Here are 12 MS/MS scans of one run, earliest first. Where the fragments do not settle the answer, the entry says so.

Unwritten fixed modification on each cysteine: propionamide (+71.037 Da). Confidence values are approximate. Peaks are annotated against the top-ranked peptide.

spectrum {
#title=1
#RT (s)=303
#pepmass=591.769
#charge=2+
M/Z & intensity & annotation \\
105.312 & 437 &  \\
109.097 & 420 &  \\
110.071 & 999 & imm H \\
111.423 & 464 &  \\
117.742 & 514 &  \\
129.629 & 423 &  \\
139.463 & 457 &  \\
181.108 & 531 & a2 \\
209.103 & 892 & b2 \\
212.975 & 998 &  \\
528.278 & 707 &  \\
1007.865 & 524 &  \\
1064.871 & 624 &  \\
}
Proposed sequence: HASDNHTCVK, probability 60%

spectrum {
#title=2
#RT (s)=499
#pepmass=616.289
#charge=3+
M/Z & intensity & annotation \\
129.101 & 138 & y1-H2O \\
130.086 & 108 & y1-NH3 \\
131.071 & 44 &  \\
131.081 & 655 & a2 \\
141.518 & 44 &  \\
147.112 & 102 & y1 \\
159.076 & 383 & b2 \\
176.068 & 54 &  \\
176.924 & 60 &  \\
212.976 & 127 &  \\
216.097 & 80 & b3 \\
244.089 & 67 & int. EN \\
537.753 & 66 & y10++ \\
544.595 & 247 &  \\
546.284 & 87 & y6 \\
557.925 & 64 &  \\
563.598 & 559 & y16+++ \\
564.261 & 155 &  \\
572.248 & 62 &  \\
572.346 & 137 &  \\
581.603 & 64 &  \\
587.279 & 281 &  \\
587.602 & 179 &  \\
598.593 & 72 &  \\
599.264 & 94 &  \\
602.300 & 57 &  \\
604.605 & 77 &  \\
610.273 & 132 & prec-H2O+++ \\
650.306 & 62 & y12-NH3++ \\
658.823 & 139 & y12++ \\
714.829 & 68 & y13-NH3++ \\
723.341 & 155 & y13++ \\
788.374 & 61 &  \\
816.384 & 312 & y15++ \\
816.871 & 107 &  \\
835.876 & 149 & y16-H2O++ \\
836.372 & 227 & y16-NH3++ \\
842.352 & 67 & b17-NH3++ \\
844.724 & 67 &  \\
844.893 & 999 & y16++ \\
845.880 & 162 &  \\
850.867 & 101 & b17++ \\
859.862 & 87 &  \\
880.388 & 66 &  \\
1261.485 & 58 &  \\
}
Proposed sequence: SAGGEENKENERPSAGSK, probability 90%
Explained intensity: 66%
Backbone bonds with an ion: 7 of 17
Protein: Signal recognition particle subunit SRP68 (SRP68, A0A3Q1LNK7)
Organism: Bos taurus

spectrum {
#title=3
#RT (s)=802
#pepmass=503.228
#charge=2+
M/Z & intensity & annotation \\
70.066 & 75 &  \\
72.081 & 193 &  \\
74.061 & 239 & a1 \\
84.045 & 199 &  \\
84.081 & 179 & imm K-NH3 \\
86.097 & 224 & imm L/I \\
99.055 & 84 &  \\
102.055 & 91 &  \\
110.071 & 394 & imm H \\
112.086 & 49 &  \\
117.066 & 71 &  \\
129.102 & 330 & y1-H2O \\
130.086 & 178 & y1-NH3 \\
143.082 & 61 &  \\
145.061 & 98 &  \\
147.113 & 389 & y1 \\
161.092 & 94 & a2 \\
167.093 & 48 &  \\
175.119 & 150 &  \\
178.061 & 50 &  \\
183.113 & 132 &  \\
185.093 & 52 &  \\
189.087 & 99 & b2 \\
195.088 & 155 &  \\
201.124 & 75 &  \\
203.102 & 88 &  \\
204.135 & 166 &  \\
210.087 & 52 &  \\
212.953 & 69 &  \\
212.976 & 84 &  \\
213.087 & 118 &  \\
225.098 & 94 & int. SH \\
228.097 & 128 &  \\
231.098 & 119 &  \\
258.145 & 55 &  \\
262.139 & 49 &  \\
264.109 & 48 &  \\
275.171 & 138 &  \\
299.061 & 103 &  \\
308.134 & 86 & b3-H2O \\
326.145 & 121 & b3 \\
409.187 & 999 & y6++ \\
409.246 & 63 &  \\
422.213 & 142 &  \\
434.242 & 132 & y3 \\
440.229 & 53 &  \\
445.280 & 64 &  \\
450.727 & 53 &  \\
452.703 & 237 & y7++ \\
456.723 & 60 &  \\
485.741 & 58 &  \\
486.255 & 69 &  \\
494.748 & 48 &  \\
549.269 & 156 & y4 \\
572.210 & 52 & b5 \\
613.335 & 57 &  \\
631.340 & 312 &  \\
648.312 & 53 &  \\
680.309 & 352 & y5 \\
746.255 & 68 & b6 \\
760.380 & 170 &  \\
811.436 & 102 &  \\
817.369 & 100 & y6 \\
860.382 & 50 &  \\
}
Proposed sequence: TSHMDCIK, probability 99%
Explained intensity: 52%
Backbone bonds with an ion: 7 of 7
Protein: Serotransferrin (TF, Q29443)
Organism: Bos taurus
Likely interfering peptide: GSTEEGGLAGK, 2+, precursor 503.24. Ions: b2 145.061, y2 204.135, y3 275.171, y5 445.280, y7 631.340, y8 760.380

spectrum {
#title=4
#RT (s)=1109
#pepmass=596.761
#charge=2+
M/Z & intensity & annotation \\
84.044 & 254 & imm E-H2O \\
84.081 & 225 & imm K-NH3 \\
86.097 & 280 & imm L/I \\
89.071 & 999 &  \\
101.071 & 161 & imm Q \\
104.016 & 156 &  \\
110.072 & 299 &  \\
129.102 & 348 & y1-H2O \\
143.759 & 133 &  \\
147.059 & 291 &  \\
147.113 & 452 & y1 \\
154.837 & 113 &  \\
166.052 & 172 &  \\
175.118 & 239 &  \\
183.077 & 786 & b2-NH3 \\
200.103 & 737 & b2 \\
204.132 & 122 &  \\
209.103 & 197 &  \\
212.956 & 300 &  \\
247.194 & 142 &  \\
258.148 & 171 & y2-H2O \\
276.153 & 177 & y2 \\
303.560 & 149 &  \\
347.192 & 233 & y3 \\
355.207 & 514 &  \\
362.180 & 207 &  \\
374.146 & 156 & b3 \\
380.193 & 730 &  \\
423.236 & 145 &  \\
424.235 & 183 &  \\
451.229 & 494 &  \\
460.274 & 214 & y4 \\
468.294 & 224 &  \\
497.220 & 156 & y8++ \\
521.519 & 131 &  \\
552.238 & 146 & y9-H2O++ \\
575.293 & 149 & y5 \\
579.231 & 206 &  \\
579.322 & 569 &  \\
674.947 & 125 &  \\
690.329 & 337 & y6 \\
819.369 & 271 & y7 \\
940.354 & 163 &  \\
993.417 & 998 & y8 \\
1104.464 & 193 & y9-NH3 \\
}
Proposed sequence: AQCEDDLAEK, probability 99%
Explained intensity: 48%
Backbone bonds with an ion: 8 of 9
Protein: Aspartyl/asparaginyl beta-hydroxylase (ASPH, Q28056)
Organism: Bos taurus

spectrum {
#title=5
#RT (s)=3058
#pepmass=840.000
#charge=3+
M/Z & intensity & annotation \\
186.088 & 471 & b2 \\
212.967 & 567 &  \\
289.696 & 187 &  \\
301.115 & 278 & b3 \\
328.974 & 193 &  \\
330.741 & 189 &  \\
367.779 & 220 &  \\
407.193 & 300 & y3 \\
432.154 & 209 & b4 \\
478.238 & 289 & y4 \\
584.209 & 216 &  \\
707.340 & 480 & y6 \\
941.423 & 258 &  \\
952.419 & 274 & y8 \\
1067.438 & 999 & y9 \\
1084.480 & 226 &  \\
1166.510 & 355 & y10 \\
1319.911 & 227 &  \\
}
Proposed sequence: NADMSEDM[Oxidation]QQDAVDCATQAMEK, probability 80%; else NADM[Oxidation]SEDMQQDAVDCATQAMEK, probability 5%
Positional isomers that this scan does not fully resolve.
Protein: Dynein light chain 2, cytoplasmic (DYNLL2, Q3MHR3)
Organism: Bos taurus

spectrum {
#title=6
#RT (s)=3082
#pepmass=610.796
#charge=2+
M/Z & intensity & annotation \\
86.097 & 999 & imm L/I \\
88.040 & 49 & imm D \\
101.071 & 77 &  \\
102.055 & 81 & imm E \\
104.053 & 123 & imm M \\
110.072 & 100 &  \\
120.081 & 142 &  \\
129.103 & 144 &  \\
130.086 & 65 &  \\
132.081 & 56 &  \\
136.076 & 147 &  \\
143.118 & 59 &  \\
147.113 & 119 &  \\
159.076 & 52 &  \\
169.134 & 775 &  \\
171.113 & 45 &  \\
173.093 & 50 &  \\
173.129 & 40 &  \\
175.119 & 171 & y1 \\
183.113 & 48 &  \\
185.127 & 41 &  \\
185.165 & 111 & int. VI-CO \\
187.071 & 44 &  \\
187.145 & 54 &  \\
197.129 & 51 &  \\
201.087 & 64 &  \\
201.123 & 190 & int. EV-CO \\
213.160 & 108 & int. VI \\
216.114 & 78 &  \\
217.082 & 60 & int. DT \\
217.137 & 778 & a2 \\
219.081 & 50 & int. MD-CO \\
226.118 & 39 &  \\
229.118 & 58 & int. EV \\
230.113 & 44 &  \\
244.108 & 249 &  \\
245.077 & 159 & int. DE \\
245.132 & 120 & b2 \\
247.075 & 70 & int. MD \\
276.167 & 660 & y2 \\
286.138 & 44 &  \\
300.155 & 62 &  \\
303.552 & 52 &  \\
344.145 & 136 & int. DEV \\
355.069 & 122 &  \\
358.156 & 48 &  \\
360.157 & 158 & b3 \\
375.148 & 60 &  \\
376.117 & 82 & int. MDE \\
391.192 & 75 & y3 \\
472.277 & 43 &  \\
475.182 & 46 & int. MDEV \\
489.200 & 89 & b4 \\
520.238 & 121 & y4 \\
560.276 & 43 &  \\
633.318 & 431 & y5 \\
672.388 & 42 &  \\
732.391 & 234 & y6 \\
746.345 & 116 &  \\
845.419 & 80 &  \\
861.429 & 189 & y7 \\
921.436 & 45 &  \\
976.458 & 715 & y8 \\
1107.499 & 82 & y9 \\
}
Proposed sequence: LMDEVIEDTR, probability 99%
Explained intensity: 65%
Backbone bonds with an ion: 9 of 9
Protein: Myoferlin (MYOF, F1N3I4)
Organism: Bos taurus

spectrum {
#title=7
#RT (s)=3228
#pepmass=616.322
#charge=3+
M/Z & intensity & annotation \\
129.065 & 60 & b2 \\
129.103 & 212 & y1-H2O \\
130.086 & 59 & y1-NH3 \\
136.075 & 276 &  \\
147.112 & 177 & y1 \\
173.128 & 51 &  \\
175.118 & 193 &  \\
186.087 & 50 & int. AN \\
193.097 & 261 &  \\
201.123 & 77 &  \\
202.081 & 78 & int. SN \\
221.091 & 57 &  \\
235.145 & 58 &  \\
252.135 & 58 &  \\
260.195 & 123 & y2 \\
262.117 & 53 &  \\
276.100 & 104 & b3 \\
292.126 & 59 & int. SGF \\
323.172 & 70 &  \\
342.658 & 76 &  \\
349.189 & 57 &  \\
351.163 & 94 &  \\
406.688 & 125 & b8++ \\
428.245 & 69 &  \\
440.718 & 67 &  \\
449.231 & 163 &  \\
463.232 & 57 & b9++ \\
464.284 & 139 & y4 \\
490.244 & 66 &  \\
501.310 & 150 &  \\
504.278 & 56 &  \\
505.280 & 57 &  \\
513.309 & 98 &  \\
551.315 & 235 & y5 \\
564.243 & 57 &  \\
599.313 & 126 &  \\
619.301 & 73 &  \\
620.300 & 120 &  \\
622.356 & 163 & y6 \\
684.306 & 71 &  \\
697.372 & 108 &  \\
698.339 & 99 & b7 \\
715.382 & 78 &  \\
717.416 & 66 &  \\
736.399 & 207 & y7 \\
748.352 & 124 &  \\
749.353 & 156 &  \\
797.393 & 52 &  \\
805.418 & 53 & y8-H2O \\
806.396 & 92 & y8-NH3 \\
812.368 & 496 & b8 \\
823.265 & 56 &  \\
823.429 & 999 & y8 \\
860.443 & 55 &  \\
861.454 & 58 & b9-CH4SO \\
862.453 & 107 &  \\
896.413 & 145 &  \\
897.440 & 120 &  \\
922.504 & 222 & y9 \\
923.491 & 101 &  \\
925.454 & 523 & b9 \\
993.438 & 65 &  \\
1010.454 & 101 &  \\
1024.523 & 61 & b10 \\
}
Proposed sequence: GAM[Oxidation]LTHANIVSNASGFLK, probability 99%
Explained intensity: 53%
Backbone bonds with an ion: 12 of 17
Protein: Long-chain-fatty-acid--CoA ligase (ACSL5, A0AAA9U1A1)
Organism: Bos taurus

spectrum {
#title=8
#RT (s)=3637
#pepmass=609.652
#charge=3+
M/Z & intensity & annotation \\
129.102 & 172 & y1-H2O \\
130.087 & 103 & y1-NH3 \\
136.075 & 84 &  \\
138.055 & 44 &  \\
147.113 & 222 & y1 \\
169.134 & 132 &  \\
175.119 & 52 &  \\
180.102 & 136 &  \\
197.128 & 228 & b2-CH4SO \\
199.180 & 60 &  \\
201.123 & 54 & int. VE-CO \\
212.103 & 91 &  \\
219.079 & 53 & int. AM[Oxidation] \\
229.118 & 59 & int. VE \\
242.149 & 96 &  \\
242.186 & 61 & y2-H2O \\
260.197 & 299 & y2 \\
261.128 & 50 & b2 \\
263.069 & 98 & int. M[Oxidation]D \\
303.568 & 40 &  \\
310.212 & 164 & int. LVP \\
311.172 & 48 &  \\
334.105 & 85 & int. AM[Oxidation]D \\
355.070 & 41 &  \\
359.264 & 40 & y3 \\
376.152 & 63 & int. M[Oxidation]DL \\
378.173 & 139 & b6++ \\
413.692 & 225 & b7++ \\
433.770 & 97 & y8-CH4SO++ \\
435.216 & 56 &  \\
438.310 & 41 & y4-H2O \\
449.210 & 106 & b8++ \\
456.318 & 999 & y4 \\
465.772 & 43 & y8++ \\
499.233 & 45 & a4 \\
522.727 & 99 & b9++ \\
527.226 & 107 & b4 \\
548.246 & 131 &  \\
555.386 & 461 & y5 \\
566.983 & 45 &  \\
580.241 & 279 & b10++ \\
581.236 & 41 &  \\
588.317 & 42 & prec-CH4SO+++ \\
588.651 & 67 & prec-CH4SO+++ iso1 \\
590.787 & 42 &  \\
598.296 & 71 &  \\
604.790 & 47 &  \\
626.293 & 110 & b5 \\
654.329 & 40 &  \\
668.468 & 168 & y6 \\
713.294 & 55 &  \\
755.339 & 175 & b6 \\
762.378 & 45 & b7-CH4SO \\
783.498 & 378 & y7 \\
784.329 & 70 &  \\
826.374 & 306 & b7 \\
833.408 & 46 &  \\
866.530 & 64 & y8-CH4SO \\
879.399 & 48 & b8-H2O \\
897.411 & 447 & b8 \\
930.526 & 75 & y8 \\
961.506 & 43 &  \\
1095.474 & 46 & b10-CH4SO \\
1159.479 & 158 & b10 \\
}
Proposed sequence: IM[Oxidation]EHVEAAM[Oxidation]DLVPVLK, probability 99%
Explained intensity: 81%
Backbone bonds with an ion: 13 of 15
Protein: Dimethylglycine dehydrogenase (DMGDH, F1MDJ6)
Organism: Bos taurus

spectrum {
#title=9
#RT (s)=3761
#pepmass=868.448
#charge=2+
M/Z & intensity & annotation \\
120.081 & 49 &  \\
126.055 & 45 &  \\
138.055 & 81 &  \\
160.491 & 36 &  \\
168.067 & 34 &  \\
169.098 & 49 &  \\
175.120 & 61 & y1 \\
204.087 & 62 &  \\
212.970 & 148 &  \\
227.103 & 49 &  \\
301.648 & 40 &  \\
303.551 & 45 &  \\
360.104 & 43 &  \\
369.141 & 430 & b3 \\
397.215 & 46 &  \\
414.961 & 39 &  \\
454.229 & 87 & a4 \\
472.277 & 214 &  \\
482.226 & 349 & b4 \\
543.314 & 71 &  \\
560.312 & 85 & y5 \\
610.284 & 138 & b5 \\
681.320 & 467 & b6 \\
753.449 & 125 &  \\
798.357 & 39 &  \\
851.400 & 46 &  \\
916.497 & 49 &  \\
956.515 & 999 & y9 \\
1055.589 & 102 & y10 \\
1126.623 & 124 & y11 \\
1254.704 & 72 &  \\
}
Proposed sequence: [Gln->pyro-Glu]-QEQIQAVPLADSQAVR, probability 90%
Explained intensity: 67%
Backbone bonds with an ion: 7 of 15
Protein: Plectin (PLEC, A0A3Q1MRS3)
Organism: Bos taurus

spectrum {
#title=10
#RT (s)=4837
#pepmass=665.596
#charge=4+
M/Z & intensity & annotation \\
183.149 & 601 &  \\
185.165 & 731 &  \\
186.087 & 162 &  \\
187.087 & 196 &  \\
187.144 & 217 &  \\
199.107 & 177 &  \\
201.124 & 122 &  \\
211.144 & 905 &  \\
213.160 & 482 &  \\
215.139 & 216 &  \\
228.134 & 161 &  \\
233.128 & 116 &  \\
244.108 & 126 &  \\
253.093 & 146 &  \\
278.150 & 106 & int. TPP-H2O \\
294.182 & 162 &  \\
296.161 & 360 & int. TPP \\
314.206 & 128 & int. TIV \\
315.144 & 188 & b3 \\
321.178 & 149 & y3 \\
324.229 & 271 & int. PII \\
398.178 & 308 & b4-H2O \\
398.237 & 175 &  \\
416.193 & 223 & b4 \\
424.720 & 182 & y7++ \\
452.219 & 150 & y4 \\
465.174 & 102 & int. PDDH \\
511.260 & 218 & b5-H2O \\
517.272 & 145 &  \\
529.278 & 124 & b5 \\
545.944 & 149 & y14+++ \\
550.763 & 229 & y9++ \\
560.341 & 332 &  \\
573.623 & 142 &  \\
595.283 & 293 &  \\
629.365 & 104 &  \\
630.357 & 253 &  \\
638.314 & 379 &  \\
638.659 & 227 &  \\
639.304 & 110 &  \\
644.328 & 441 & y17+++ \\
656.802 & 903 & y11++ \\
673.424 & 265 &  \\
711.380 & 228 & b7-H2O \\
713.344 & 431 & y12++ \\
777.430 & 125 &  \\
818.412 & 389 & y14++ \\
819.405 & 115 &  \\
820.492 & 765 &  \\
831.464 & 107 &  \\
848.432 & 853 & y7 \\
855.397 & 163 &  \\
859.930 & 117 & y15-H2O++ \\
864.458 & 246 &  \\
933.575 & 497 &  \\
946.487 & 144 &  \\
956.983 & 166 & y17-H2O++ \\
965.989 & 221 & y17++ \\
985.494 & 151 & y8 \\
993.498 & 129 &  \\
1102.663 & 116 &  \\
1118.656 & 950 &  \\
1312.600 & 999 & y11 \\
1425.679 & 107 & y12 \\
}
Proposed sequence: AGWTIVTPPTPIIPDDHPLWMSSK, probability 99%
Explained intensity: 43%
Backbone bonds with an ion: 12 of 23
Likely interfering peptide: LVGQIFLGGSIVK, 2+, precursor 665.91. Ions: b2 213.160, b4 398.237, y6 560.341, y7 673.424, y8 820.492, y9 933.575, y11 1118.656

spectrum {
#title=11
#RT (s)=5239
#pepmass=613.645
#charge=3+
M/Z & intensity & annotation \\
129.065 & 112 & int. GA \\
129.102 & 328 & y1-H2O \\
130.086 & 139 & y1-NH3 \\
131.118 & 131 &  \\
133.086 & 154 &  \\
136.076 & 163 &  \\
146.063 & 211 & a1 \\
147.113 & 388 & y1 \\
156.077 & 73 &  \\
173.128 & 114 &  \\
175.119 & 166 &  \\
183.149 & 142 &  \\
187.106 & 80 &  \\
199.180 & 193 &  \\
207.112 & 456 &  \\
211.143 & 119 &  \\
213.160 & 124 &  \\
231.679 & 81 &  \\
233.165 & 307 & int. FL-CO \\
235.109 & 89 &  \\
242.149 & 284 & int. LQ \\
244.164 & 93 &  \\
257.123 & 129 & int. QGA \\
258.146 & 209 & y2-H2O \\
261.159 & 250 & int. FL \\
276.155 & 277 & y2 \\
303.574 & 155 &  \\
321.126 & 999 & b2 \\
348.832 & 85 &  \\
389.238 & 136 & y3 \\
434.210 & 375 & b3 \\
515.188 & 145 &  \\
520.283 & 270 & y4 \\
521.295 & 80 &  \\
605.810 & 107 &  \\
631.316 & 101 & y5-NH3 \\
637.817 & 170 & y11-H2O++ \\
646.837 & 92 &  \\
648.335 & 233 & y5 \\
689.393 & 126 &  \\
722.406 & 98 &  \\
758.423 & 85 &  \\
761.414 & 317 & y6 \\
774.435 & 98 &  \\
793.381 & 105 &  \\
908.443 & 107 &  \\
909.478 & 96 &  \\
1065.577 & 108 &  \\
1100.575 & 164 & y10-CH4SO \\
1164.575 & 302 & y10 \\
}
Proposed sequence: [Acetyl]-MFLLQGAQM[Oxidation]LQMLEK, probability 99%
Explained intensity: 61%
Backbone bonds with an ion: 9 of 14

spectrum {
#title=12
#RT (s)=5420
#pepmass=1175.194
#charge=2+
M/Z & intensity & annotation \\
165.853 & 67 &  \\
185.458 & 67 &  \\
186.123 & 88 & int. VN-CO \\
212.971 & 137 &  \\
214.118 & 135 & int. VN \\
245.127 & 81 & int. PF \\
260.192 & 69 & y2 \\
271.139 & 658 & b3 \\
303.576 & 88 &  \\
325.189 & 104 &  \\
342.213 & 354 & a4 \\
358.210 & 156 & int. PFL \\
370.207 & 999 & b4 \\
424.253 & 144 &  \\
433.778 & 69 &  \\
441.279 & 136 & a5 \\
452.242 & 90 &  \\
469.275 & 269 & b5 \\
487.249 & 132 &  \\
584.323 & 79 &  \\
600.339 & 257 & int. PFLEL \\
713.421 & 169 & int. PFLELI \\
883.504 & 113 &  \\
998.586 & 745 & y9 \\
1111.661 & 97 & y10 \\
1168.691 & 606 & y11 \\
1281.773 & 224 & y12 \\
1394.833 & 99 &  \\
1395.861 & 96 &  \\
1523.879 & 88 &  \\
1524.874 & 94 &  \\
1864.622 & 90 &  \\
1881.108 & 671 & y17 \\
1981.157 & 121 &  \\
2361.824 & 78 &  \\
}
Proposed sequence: GVNVVPFLELIGLPDSIVNILK, probability 90%
Explained intensity: 77%
Backbone bonds with an ion: 8 of 21
Protein: Protein FAM210A (FAM210A, Q05B67)
Organism: Bos taurus

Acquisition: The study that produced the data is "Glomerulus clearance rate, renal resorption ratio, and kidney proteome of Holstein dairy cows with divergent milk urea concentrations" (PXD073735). Source species: Bos taurus. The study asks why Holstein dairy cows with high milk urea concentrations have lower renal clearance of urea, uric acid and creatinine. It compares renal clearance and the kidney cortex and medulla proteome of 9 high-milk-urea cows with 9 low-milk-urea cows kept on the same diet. Conditions of this sample: strain: German Holstein; material: kidney cortex and medulla; medium: total mixed ration, 15% crude protein. The peptides result from digestion with trypsin. What were the spectra measured on? Q Exactive HF.